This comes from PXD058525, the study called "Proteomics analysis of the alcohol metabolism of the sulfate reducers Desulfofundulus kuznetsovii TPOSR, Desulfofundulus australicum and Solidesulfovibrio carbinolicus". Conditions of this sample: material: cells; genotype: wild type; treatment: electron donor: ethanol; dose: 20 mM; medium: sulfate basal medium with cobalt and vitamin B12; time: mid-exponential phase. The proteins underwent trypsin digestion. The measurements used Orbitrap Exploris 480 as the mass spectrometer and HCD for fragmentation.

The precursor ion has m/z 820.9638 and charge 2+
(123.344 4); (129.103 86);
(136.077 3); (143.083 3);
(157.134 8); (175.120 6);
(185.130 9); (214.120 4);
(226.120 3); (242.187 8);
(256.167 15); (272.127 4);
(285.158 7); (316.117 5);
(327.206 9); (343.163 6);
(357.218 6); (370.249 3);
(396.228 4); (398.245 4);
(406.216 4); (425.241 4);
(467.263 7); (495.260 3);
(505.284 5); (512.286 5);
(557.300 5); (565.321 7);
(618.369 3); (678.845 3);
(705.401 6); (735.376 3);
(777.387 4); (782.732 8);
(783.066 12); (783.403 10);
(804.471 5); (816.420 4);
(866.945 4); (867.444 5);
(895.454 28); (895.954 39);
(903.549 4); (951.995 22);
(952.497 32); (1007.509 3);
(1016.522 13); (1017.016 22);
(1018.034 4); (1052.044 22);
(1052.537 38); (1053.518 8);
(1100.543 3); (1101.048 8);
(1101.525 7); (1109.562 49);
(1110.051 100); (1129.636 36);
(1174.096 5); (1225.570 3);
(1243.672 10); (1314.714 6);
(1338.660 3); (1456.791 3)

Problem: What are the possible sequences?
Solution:
1) AIAAANPEVVSIVAMGK [secure, 99%]

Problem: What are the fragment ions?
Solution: 406.216 y4 | 505.284 y5 | 618.369 y6 | 705.401 y7 | 804.471 y8 | 1129.636 y11 | 565.321 y11 2+ | 1243.672 y12 | 1314.714 y13 | 1456.791 y15 | 185.130 b2 | 256.167 b3 | 327.206 b4 | 398.245 b5 | 512.286 b6 | 129.103 y1-H2O | 495.260 b6-NH3 | 157.134 a2 | 370.249 a5

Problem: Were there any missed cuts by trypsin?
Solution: No, none.